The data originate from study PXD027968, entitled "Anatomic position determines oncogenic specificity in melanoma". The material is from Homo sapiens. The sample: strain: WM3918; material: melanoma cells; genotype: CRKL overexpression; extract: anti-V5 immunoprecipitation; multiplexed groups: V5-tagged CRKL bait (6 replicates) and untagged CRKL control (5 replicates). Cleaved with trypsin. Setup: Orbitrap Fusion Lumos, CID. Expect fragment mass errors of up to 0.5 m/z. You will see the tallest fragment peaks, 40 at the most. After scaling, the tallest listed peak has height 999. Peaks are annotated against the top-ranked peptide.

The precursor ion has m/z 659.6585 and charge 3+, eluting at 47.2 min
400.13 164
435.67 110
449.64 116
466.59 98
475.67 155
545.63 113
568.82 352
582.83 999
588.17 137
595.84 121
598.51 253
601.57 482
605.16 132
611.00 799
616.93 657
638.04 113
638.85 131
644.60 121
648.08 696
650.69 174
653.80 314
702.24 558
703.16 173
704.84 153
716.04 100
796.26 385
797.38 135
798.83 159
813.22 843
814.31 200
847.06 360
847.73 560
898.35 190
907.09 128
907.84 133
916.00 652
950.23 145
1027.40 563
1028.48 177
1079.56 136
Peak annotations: 400.13 b_6++, 449.64 b_7++, 475.67 y_9++, 582.83 b_9++, 588.17 b_4+, 611.00 b_16+++, 638.04 y_12++, 653.80 p-H2O+++, 702.24 b_5+, 703.16 b_5+ 13C, 704.84 b_11++, 716.04 y_7+, 796.26 y_15++, 813.22 y_8+, 814.31 y_8+ 13C, 847.73 b_15++, 898.35 b_7+, 916.00 b_16++, 950.23 y_9+, 1027.40 b_8+, 1028.48 b_8+ 13C
ID: (tmt)-GVAMNPVEHPFGGGNHQ, probability 99%
PTMs: a TMT 6/10/11-plex tag on the N-terminus | Intensity explained: 63% | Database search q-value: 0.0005 | Source protein: Large ribosomal subunit protein uL2 (RPL8, P62917) | Taxon: Homo sapiens | Measured neutral mass: 1975.954 Da | Peptide ends: one end was not made by the enzyme | Residues the ladder does not order: G1-V2, A3-M4, G12-N15